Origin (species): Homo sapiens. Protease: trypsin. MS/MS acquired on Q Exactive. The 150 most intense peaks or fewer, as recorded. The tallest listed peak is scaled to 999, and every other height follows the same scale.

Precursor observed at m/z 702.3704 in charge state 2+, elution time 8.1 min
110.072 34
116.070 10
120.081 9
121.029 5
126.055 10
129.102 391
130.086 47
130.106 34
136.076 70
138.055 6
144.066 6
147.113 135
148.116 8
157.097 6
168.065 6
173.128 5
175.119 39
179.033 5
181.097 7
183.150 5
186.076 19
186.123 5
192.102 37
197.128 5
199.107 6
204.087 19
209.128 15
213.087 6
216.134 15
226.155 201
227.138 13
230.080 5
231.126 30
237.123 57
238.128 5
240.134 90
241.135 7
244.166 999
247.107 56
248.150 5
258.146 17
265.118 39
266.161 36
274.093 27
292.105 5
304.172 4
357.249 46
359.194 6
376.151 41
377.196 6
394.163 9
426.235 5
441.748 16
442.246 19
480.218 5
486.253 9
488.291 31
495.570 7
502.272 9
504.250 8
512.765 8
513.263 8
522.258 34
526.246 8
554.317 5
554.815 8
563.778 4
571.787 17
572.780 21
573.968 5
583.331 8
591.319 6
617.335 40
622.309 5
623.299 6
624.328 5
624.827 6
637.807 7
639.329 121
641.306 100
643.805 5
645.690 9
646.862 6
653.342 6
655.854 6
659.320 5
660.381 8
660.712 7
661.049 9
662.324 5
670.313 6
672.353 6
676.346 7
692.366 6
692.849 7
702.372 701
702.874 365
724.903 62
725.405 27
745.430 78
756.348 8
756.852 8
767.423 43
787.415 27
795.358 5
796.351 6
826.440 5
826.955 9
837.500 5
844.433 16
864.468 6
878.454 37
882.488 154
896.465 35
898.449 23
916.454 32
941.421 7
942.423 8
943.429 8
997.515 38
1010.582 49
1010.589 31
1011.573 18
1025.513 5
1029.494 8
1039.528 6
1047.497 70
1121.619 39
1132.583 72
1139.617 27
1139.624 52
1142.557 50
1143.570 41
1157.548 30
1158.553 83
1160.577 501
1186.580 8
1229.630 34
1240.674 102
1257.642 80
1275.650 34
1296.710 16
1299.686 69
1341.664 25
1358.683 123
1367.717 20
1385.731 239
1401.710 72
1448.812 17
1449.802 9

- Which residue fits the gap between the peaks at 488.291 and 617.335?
  The gap amounts to 129.044; the matching residue is glutamate (E) at residue mass 129.043.

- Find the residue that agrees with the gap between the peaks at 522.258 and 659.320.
  The gap equals 137.062 and corresponds to histidine (H), which has a residue mass of 137.059.

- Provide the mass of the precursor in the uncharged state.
  With 1.00728 as the proton mass, (m/z − 1.00728) × 2 = 1402.726 Da.

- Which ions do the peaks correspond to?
  244.166 y2; 702.372 prec^2+; 1160.577 b9; 129.102 y1-18; 702.874 prec^2+ isotope; 226.155 y2-18; 882.488 y7; 147.113 y1; 1240.674 y10; 641.306 b5-18; 240.134 int EK-18; 1257.642 b10; 745.430 y6; 1132.583 a9; 1047.497 b8; 136.076 immonium Y; 237.123 a2; 247.107 b2-18; 1139.624 y9; 1142.557 b9-18; 1010.582 y8; 130.086 y1-17; 357.249 y3; 376.151 b3-18; 1143.570 b9-18 isotope; 617.335 y5; 1121.619 y9-18; 265.118 b2; 266.161 int KH; 1229.630 a10; 522.258 b4; 110.072 immonium H; 130.106 y1-18 isotope; 916.454 b7; 488.291 y4; 787.415 b6; 898.449 b7-18; 258.146 int EK; 571.787 b9-18^2+; 441.748 y7^2+; 227.138 y2-17; 394.163 b3; 502.272 int KEML; 504.250 b4-18; 148.116 y1 isotope; 526.246 int HKEM; 241.135 int EK-18 isotope; 359.194 int TEK; 659.320 b5; 238.128 a2 isotope

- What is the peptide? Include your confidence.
  YTEKHKEMLPK, high

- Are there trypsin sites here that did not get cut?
  Missed sites: 2, after K4 and K6.

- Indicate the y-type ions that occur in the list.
  y1, y2, y3, y4, y5, y6, y7, y8, y9 and y10.

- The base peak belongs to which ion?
  What appears at m/z 244.166 is y2, namely the last 2 residues (PK), charge 1+.